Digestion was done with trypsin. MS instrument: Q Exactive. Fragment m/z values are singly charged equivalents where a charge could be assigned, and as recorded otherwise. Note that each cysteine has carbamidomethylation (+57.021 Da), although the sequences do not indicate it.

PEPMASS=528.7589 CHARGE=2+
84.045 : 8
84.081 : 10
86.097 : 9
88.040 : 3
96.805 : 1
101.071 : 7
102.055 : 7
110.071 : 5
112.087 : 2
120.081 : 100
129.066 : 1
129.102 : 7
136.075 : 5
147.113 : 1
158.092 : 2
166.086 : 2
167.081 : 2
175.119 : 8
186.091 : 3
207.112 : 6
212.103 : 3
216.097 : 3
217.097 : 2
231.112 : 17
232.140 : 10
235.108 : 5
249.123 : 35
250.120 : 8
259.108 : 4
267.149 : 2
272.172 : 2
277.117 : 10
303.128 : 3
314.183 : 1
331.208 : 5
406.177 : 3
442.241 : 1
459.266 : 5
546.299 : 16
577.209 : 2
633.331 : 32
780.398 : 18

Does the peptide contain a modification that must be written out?
No, none.

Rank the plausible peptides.
* EFFSSQVGR: confident, 99%

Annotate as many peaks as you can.
84.05 (immonium E-H2O) | 101.07 (immonium Q) | 102.06 (a1) | 112.09 (immonium R-NH3) | 120.08 (immonium F) | 158.09 (y1-NH3) | 175.12 (y1) | 207.11 (int FS-CO) | 216.10 (int SQ) | 217.10 (int FS-H2O) | 232.14 (y2) | 235.11 (int FS) | 249.12 (a2) | 259.11 (b2-H2O) | 277.12 (b2) | 303.13 (int SSQ) | 314.18 (y3-NH3) | 331.21 (y3) | 406.18 (b3-H2O) | 442.24 (y4-NH3) | 459.27 (y4) | 546.30 (y5) | 633.33 (y6) | 780.40 (y7)

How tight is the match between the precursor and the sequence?
The mass error is -0.3 ppm, as the calculated m/z is 528.7591.

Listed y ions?
y1, y2, y3, y4, y5, y6 and y7.